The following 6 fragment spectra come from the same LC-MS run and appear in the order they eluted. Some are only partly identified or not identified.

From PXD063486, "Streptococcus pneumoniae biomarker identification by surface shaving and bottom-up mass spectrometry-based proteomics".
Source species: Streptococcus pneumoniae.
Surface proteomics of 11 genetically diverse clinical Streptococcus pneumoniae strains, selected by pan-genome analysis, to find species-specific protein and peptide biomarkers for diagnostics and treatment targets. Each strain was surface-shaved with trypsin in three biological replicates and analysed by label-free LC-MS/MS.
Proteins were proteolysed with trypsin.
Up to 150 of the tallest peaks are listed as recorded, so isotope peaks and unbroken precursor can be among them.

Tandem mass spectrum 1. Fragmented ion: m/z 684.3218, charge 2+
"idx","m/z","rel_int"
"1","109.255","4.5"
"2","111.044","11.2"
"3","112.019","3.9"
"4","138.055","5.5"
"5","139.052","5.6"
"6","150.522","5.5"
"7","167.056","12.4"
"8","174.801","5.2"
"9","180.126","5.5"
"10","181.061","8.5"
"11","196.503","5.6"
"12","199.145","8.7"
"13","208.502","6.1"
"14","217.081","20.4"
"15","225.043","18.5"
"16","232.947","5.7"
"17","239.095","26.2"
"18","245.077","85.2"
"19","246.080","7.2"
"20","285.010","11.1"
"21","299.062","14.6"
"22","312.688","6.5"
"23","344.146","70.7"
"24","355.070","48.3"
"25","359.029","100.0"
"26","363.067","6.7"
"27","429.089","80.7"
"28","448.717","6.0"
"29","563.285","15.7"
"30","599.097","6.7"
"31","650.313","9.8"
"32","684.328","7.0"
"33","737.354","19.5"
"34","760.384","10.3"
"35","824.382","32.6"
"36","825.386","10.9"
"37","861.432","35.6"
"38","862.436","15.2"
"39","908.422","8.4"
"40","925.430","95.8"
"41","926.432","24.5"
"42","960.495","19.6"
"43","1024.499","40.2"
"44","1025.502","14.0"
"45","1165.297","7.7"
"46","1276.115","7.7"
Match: DEVVTSSSPM[Oxidation]ATK
Confidence: 0.99
Precursor error: +0.3 ppm | Explained intensity: 55% | Protein match: Plasmin and fibronectin-binding protein A (pfbA, Q8CYC9) | Position in protein: 48-60 | Protein's organism: Streptococcus pneumoniae | Residues the ladder does not order: D1-E2, P9-K13
Ion assignments:
mz,ion
563.29,y5+
650.31,y6+
737.35,y7+
824.38,y8+
925.43,y9+
1024.50,y10+
245.08,b2+
344.15,b3+
760.38,y8-CH4SO+
861.43,y9-CH4SO+
960.50,y10-CH4SO+
217.08,a2+
199.15,int VV
246.08,b2+ isotope
825.39,y8+ isotope
862.44,y9-CH4SO+ isotope
926.43,y9+ isotope
1025.50,y10+ isotope

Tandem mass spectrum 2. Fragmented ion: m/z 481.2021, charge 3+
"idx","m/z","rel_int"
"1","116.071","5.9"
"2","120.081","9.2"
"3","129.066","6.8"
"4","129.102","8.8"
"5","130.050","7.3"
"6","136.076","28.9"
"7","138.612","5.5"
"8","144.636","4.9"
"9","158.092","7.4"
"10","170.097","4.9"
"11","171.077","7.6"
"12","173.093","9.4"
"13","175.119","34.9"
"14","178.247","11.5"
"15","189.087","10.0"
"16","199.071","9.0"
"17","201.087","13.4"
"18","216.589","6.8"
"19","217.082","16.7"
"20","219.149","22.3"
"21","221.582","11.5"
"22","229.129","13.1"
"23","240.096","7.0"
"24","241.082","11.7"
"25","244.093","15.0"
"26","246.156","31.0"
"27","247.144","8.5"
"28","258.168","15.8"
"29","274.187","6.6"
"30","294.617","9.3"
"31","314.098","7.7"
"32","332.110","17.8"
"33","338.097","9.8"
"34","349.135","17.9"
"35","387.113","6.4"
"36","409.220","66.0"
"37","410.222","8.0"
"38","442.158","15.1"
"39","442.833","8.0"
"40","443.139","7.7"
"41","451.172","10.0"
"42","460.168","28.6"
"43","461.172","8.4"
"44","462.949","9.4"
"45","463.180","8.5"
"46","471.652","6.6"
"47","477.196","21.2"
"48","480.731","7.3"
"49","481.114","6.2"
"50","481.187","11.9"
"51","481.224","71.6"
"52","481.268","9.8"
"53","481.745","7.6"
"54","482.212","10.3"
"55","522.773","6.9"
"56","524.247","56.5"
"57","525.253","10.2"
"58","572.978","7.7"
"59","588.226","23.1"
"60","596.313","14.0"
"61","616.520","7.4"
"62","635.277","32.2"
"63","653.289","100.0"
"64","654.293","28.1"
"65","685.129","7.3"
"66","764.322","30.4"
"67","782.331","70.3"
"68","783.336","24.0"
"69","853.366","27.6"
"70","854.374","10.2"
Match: TDDQQAEEDYAR at M+1
Confidence: 0.99
Explained intensity: 63% | Residues the ladder does not order: T1-D2
Ion assignments:
mz,ion
175.12,y1+
246.16,y2+
409.22,y3+
524.25,y4+
653.29,y5+
782.33,y6+
853.37,y7+
217.08,b2+
332.11,b3+
460.17,b4+
588.23,b5+
158.09,y1-NH3+
229.13,y2-NH3+
635.28,y5-H2O+
764.32,y6-H2O+
199.07,b2-H2O+
314.10,b3-H2O+
442.16,b4-H2O+
443.14,b4-NH3+
189.09,a2+
173.09,int AE-CO
201.09,int AE
244.09,int DQ
136.08,Imm-Y
410.22,y3+ isotope
461.17,b4+ isotope
525.25,y4+ isotope
654.29,y5+ isotope
783.34,y6+ isotope
854.37,y7+ isotope

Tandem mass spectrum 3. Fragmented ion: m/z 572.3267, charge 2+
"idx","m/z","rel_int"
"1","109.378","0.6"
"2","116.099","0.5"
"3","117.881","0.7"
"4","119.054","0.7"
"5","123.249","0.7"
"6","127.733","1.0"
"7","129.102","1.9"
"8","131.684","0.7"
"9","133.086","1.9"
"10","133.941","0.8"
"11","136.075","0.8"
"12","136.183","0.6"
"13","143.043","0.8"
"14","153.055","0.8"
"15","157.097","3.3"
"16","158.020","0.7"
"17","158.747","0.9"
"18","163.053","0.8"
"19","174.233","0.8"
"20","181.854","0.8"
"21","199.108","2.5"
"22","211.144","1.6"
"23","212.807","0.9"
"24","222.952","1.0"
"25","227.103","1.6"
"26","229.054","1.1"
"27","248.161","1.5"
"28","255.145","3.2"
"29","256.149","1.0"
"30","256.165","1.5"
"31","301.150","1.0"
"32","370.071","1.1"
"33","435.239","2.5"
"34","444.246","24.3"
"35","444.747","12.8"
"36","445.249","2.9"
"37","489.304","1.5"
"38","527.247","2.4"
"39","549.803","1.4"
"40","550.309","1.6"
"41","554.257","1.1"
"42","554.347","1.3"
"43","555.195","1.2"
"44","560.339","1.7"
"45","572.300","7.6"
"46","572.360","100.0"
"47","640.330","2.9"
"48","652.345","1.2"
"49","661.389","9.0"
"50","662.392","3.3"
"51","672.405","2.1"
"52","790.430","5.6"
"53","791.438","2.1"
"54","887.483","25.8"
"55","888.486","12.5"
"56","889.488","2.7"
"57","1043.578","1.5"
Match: VGVPETAQITK at M+1
Confidence: 0.99
Explained intensity: 47% | Protein match: Putative zinc metalloprotease spr0242 (spr0242, Q8DRB1) | Position in protein: 216-226 | Protein's organism: Streptococcus pneumoniae | Residues the ladder does not order: Q8-I9, T10-K11
Ion assignments:
mz,ion
248.16,y2+
489.30,y4+
560.34,y5+
661.39,y6+
790.43,y7+
887.48,y8+
444.25,y8++
1043.58,y10+
157.10,b2+
256.17,b3+
435.24,y8-H2O++
129.10,a2+
199.11,int PE-CO
227.10,int PE
301.15,int TAQ
527.25,int PETAQ
640.33,int PETAQI
444.75,y8++ isotope
445.25,y8++ 2nd isotope
662.39,y6+ isotope
791.44,y7+ isotope
888.49,y8+ isotope
889.49,y8+ 2nd isotope

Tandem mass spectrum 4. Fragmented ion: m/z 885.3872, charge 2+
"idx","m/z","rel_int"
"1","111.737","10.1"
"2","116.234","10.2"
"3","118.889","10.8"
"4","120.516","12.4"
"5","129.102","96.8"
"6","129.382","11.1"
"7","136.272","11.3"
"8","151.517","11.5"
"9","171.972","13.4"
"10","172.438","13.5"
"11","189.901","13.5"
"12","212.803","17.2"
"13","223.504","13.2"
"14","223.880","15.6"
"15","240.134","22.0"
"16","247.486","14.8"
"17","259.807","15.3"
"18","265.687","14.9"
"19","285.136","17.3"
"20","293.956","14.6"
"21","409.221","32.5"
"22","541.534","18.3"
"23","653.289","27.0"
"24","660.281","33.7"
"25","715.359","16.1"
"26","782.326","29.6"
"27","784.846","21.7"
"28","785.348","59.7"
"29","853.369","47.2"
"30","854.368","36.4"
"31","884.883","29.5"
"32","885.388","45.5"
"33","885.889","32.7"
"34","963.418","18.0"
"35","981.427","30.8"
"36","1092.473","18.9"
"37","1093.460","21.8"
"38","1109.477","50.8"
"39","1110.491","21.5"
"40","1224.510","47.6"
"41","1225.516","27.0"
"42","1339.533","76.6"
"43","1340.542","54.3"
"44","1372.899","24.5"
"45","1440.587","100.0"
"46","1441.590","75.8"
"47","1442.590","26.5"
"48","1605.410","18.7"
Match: AEKTDDQQAEEDYAR at M+1
Confidence: 0.99
Explained intensity: 66% | Residues the ladder does not order: A1-E2, E11-D12, Y13-R15
Ion assignments:
mz,ion
409.22,y3+
653.29,y5+
782.33,y6+
853.37,y7+
981.43,y8+
1109.48,y9+
1224.51,y10+
1339.53,y11+
1440.59,y12+
784.85,y13++
660.28,b6+
963.42,y8-H2O+
1092.47,y9-NH3+
884.88,prec++
785.35,y13++ isotope
854.37,y7+ isotope
885.39,prec++ isotope
885.89,prec++ 2nd isotope
1225.52,y10+ isotope
1340.54,y11+ isotope
1441.59,y12+ isotope
1442.59,y12+ 2nd isotope

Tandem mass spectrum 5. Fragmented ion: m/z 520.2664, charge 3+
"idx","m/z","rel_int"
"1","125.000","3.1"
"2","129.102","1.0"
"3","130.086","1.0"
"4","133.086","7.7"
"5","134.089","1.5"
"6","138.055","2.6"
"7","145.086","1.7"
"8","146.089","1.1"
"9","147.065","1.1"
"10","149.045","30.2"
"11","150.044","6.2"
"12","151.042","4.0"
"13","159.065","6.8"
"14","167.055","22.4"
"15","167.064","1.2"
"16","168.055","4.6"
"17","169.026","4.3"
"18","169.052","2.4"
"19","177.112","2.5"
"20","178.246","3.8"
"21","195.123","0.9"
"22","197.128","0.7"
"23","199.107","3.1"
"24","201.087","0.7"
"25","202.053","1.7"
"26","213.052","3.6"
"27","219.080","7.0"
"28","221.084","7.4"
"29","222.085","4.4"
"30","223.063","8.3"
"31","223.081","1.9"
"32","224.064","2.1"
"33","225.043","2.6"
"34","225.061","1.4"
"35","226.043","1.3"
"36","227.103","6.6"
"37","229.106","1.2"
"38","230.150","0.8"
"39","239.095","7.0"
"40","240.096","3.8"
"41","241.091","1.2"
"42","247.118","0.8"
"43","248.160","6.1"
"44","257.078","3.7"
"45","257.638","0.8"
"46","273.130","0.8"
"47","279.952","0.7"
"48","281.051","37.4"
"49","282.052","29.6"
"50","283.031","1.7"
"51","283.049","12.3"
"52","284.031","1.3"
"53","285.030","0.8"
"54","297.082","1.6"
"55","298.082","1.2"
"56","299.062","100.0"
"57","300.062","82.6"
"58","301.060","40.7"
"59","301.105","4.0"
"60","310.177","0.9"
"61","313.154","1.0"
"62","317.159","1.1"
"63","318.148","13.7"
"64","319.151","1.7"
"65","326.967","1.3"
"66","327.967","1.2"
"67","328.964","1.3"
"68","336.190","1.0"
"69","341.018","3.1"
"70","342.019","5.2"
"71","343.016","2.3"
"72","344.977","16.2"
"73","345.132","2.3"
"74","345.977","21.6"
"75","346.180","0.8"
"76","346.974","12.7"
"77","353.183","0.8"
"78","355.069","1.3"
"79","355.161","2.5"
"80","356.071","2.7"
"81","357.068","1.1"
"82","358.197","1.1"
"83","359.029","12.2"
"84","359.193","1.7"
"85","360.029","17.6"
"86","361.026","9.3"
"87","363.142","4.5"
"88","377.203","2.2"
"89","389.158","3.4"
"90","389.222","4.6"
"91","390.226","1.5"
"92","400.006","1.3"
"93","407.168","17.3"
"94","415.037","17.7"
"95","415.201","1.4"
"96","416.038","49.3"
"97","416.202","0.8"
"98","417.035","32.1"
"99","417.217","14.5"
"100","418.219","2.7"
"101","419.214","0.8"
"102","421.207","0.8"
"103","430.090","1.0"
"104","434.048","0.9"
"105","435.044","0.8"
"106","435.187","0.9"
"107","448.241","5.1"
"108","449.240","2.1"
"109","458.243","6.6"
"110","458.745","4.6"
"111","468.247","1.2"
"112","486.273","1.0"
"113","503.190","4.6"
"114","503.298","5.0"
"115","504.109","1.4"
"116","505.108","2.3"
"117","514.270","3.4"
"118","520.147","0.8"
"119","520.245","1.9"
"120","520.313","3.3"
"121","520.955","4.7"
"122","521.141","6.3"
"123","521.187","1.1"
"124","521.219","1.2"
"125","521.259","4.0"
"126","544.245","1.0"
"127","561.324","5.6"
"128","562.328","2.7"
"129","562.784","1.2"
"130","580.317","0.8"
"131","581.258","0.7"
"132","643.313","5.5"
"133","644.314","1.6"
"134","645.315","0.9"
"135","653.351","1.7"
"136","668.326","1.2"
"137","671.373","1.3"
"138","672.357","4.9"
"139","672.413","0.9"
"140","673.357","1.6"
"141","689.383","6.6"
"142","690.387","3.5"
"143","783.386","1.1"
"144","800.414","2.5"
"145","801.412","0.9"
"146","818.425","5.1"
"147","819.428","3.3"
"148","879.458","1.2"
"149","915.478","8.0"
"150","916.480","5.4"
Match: AM[Oxidation]VVPEPEQLAETK at M+1
Confidence: 0.90
Explained intensity: 15% | Residues the ladder does not order: A1-M2, T13-K14
Ion assignments:
mz,ion
248.16,y2+
377.20,y3+
448.24,y4+
561.32,y5+
689.38,y6+
818.43,y7+
915.48,y8+
458.24,y8++
219.08,b2+
318.15,b3+
417.22,b4+
514.27,b5+
643.31,b6+
129.10,y1-H2O+
130.09,y1-NH3+
230.15,y2-H2O+
359.19,y3-H2O+
671.37,y6-H2O+
672.36,y6-NH3+
336.19,y6-H2O++
800.41,y7-H2O+
389.22,a4+
486.27,a5+
319.15,b3+ isotope
390.23,a4+ isotope
418.22,b4+ isotope
458.75,y8++ isotope
562.33,y5+ isotope
644.31,b6+ isotope
645.32,b6+ 2nd isotope
673.36,y6-NH3+ isotope
690.39,y6+ isotope
801.41,y7-H2O+ isotope
819.43,y7+ isotope
916.48,y8+ isotope

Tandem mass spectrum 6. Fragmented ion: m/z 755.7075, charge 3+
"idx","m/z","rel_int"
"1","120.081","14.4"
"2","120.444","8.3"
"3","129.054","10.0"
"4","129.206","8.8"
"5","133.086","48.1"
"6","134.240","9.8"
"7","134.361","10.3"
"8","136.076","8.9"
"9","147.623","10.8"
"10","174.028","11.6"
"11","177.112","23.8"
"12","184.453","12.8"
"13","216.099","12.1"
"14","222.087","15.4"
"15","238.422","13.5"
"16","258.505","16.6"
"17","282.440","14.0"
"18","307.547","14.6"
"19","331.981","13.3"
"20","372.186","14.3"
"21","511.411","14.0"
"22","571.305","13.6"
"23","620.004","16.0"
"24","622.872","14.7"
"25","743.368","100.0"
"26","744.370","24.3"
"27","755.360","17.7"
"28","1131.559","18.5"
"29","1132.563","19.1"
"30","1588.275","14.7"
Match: NTEEVYVQGLSTSLPEDVQR at M+1
Confidence: 0.60
Ion assignments:
mz,ion
743.37,y6+
372.19,y6++
1131.56,y10+
216.10,b2+
1132.56,prec++
136.08,Imm-Y
744.37,y6+ isotope